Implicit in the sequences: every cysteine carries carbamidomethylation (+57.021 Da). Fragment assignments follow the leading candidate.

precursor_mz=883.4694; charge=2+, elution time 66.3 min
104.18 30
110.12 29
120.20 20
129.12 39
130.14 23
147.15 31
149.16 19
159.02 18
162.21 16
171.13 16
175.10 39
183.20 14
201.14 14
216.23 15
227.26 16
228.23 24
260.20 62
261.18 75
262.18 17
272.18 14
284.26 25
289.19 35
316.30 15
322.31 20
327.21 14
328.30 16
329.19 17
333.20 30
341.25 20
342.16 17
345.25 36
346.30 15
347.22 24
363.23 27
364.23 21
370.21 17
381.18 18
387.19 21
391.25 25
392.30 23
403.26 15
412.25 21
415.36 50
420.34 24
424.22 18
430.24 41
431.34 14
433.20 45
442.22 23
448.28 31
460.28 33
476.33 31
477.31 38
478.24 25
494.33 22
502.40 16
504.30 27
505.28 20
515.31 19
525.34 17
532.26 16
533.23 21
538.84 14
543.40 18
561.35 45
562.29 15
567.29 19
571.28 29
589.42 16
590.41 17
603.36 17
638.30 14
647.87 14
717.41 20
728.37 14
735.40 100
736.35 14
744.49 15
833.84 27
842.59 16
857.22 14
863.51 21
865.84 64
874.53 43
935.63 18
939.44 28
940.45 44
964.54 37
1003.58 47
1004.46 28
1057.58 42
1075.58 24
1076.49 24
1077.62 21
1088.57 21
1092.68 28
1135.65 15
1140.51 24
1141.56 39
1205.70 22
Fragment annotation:
147.15: y1
333.20: y2
420.34: y3
567.29: y4
638.30: y5
735.40: y6
863.51: y7
964.54: y8
1092.68: y9
1205.70: y10
603.36: y10++
260.20: b2
347.22: b3
448.28: b4
561.35: b5
129.12: y1-H2O
403.26: y3-NH3
1075.58: y9-NH3
329.19: b3-H2O
430.24: b4-H2O
533.23: a5
717.41: y6-H2O or b13++
874.53: precursor-H2O++
120.20: imm F
159.02: imm W
431.34: b4-H2O isotope
562.29: b5 isotope
736.35: y6 isotope
Possible peptides:
- MQSTLLQTKPAFSWK	99%
Modifications: none
Explained intensity: 31%
Observed mass: 1764.924 Da

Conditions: Sample from Salmonella phage SPN3US. Sample details: material: cells; medium: M9CA medium with glucose. The protein sample was treated with trypsin for digestion. Run on Orbitrap Fusion Lumos. Fragment tolerance: 0.5 m/z.